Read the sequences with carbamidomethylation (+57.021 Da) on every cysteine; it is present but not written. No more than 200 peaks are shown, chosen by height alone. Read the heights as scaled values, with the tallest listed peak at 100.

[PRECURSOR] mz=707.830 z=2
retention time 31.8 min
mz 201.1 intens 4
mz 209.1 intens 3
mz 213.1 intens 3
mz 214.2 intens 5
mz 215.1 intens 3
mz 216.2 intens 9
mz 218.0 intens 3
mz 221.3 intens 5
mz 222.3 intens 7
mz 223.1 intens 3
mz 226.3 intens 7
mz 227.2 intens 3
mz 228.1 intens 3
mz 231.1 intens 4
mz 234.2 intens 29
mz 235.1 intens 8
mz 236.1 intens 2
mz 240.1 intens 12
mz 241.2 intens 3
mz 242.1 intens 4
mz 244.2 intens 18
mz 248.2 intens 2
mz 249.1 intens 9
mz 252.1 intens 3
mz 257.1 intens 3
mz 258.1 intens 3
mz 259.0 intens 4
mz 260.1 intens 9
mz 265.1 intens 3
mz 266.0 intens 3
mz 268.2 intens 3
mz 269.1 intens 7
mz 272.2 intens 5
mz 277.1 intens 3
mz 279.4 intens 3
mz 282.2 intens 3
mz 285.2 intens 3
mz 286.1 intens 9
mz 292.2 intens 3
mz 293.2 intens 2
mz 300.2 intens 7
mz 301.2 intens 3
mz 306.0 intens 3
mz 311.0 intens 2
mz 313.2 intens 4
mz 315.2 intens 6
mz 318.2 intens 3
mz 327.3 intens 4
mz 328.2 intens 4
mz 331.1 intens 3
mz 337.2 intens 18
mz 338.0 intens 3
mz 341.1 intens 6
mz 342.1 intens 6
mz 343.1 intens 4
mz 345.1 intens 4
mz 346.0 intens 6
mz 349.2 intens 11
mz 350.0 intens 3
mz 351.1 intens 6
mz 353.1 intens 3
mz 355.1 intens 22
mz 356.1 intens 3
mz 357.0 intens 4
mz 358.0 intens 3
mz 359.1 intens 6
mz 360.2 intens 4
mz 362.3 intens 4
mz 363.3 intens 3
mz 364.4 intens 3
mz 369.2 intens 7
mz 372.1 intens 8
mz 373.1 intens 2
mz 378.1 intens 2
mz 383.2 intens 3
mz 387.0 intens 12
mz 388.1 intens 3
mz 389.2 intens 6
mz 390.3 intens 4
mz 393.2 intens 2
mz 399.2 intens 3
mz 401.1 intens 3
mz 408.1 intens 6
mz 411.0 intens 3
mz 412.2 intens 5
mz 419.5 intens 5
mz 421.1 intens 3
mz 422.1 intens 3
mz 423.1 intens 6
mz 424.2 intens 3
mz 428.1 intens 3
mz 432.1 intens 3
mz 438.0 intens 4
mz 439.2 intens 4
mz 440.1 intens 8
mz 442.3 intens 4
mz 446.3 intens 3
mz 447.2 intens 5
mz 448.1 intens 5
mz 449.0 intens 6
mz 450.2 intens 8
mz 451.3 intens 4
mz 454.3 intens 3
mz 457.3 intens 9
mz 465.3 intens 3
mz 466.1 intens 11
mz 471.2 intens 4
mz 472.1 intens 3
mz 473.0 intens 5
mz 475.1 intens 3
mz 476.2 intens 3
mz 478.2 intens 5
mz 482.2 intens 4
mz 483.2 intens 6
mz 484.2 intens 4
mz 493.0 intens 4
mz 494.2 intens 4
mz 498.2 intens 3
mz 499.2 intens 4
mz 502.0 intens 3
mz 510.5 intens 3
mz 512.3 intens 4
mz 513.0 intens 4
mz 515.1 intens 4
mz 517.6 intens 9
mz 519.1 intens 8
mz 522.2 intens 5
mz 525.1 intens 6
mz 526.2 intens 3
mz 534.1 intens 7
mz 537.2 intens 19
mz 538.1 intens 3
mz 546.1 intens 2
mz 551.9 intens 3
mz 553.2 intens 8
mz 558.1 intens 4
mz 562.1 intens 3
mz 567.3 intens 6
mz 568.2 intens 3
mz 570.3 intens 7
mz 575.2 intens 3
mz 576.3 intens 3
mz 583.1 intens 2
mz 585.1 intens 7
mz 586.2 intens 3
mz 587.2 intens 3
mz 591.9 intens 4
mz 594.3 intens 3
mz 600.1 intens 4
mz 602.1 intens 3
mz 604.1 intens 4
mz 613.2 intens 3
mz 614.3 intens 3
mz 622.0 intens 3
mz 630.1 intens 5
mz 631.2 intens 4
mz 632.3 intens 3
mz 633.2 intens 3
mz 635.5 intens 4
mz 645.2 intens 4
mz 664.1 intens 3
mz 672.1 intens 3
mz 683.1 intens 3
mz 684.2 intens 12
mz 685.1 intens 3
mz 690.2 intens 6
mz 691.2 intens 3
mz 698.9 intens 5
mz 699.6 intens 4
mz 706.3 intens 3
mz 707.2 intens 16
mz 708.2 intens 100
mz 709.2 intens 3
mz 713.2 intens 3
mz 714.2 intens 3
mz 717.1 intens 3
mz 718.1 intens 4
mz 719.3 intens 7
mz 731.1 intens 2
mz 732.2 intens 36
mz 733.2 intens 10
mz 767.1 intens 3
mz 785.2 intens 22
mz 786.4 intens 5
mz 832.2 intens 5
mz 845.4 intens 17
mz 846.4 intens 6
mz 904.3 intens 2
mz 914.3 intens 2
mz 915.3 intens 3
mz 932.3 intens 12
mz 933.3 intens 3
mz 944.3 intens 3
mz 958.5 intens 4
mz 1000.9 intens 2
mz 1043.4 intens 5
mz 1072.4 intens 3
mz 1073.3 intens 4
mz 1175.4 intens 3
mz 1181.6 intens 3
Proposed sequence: [Gln->pyro-Glu]-QKDQFTFSTDSK 99%
Bond coverage: 9 of 11 | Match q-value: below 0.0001 | Protein match: Probable siderophore-binding lipoprotein YfiY (yfiY, O31567) | Order not fixed by the main ion series: Q1-K2, S11-K12
Fragment assignments: 234.2 -> y(2) | 355.1 -> b(3) | 785.2 -> y(7) | 537.2 -> y(5) | 337.2 -> b(3)-H2O | 932.3 -> y(8) | 684.2 -> y(6) | 240.1 -> b(2) | 466.1 -> b(4)-NH3 | 349.2 -> y(3) | 450.2 -> y(4) | 483.2 -> b(4) | 698.9 -> prec-H2O(2+) | 786.4 -> y(7) M+1 | 356.1 -> b(3) M+1 | 613.2 -> b(5)-NH3 | 933.3 -> y(8) M+1 | 538.1 -> y(5) M+1 | 465.3 -> b(4)-H2O | 685.1 -> y(6) M+1 | 1181.6 -> b(10) | 350.0 -> y(3) M+1 | 1175.4 -> y(10)

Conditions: Organism of origin: Bacillus subtilis subsp. subtilis NCIB 3610 = ATCC 6051 = DSM 10. Sample conditions: strain: NCIB 3610; material: pellicle biofilm cells; time: 32 h. Digestion protease: trypsin. For these spectra the fragmentation method was HCD. Expect fragment mass errors of up to 0.5 m/z.